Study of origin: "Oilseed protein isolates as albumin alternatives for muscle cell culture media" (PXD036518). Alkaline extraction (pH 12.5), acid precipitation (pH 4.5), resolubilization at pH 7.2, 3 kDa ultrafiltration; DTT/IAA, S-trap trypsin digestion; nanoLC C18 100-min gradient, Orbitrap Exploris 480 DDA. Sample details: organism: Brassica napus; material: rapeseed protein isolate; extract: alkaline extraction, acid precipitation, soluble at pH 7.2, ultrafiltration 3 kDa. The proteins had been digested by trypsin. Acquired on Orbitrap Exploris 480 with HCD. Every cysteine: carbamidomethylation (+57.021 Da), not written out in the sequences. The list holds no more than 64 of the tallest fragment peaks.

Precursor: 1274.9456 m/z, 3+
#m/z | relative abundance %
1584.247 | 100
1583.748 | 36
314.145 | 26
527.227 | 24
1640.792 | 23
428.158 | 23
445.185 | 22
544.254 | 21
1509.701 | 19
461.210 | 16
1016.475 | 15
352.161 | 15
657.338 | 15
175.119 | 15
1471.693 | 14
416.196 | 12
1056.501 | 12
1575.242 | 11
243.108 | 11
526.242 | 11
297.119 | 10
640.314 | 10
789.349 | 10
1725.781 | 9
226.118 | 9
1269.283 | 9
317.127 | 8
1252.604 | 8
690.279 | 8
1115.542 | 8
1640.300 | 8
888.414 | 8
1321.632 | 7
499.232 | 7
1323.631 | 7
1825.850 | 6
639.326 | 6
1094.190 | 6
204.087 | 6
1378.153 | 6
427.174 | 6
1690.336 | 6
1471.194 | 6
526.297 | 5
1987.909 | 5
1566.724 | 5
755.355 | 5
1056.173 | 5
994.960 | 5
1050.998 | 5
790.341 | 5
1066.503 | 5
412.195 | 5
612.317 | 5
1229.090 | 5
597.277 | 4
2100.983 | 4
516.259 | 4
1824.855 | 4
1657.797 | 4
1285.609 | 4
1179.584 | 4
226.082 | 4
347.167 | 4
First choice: QNAMVLPQWNANANAVLYVTDGEAHVQVVNDNGDR, probability 99%
Mods: none | Formula: C163H252N50O55S | Cleavages seen: 23 of 34 | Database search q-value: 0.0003 | Stretches of unproven order: Q1-N2, P7-Q8, N10-A11, N12-V16, T20-D21, G22-E23, N30-D31, G33-D34
Fragment annotation: 175.119 (y1) | 226.082 (b2-NH3) | 226.118 (int PQ) | 243.108 (b2) | 297.119 (b3-NH3) | 314.145 (b3) | 317.127 (int NAM) | 347.167 (y3) | 412.195 (int PQW) | 416.196 (int NAMV) | 427.174 (b4-H2O) | 428.158 (b4-NH3) | 445.185 (b4) | 461.210 (y4) | 516.259 (a5) | 526.242 (b5-H2O) | 527.227 (b5-NH3) | 544.254 (b5) | 597.277 (int PQWNA) | 639.326 (b6-H2O) | 640.314 (b6-NH3) | 657.338 (b6) | 690.279 (y6) | 755.355 (y14++) | 789.349 (y7) | 888.414 (y8) | 1016.475 (y9) | 1050.998 (y19++) | 1115.542 (y10) | 1252.604 (y11) | 1285.609 (y24++) | 1323.631 (y12) | 1378.153 (y26++) | 1471.194 (y27++) | 1471.693 (y27++ isotope) | 1509.701 (y14) | 1575.242 (y29-NH3++) | 1583.748 (y29++) | 1584.247 (y29++ isotope) | 1640.300 (y30++) | 1640.792 (y30++ isotope) | 1725.781 (y16) | 1824.855 (y17) | 1825.850 (y17 isotope) | 1987.909 (y18) | 2100.983 (y19)